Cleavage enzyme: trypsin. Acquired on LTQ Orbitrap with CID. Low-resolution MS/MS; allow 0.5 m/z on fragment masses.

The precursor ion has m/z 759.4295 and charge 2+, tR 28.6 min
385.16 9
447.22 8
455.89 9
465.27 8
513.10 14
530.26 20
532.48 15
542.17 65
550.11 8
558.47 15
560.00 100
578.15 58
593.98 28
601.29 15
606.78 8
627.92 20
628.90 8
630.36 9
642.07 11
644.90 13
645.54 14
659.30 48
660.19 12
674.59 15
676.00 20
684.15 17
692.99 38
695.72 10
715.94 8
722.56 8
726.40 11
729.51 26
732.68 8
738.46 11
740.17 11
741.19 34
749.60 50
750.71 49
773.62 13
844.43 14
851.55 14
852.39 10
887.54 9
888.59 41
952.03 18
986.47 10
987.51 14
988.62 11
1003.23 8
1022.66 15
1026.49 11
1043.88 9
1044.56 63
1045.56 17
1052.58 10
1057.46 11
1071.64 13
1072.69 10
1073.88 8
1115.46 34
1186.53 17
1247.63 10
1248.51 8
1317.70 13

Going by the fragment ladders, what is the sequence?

Neutral precursor mass: 1516.844 Da, from m/z 759.4295 at charge 2+.

y series read C-terminus first; origin at water plus a proton (19.018):
y? 532.48: +513.46 = a gap, not read here
y? 645.54: +113.06 = L/I
y? 773.62: +128.08 = K/Q
y? 888.59: +114.97 = D
y? 987.51: +98.92 = V
y? 1044.56: +57.05 = G
y? 1115.46: +70.90 = A
y? 1186.53: +71.07 = A
y? 1317.70: +131.17 = M
Last y ion to whole peptide (MH+): 200.15 = possibly A + E, or L/I + S, or T + V

b series, reading in from the N-terminus, initial value a proton (1.007):
b? 630.36: +629.35 = a gap, not read here
b? 986.47: +356.11 = a gap, not read here
b? 1057.46: +70.99 = A
MH+ - H2O - last b ion: 442.38 = a gap, not read here

These steps get as far as [gap 200.15]MAAGVD(K/Q)LA[gap 442.38], leaving the gaps open. Each L may be isoleucine.

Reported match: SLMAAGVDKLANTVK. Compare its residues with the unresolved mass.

200.15 = SL (calculated 200.116)
442.38 = NTVK (calculated 442.254)
Total: 1516.828 Da calculated, 1516.844 Da from the precursor.

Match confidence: fairly high
What each peak is: 532.48 (y5) | 645.54 (y6) | 773.62 (y7) | 888.59 (y8) | 987.51 (y9) | 1044.56 (y10) | 1115.46 (y11) | 558.47 (y11^2) | 1186.53 (y12) | 593.98 (y12^2) | 1317.70 (y13) | 659.30 (y13^2) | 715.94 (y14^2) | 630.36 (b7) | 986.47 (b10) | 1057.46 (b11) | 385.16 (b4-H2O) | 513.10 (b6-H2O) | 988.62 (y9+i) | 1045.56 (y10+i)